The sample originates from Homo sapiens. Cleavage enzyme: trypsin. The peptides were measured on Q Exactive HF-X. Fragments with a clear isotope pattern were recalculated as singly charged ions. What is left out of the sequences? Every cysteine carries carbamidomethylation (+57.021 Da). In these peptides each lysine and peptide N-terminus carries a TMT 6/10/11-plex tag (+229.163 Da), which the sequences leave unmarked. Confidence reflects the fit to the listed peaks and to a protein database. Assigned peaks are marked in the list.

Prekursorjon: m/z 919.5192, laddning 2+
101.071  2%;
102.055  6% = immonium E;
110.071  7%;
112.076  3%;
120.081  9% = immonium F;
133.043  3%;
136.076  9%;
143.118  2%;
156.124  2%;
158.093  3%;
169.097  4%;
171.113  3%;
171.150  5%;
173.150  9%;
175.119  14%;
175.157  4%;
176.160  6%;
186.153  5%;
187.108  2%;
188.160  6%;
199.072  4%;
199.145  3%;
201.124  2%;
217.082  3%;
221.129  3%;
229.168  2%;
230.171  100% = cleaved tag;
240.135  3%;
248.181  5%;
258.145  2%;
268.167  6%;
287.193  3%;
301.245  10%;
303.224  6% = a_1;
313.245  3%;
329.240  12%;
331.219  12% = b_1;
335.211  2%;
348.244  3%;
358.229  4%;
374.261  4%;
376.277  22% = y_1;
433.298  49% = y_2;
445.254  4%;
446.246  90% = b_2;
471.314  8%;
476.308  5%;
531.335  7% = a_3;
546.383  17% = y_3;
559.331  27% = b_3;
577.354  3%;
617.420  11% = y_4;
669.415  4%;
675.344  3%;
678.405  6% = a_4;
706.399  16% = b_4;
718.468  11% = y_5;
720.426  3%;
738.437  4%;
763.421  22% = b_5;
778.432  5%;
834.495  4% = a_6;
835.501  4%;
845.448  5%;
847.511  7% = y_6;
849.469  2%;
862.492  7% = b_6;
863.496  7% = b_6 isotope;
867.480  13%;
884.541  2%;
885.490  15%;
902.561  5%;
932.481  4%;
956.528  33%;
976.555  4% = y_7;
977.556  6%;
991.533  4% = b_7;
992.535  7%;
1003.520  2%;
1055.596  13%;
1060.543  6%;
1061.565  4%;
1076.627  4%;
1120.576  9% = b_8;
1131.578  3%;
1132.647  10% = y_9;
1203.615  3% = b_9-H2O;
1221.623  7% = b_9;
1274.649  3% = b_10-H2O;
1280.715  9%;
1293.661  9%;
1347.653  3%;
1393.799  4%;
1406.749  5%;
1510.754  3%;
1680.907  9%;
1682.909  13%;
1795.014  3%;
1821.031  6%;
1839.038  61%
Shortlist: {"TDIFGVEETAIGK": "almost certain, 99%"}
Theoretical neutral mass: 1837.0239 Da | Mass error: -0.0 ppm | Bond coverage: 12 of 12 | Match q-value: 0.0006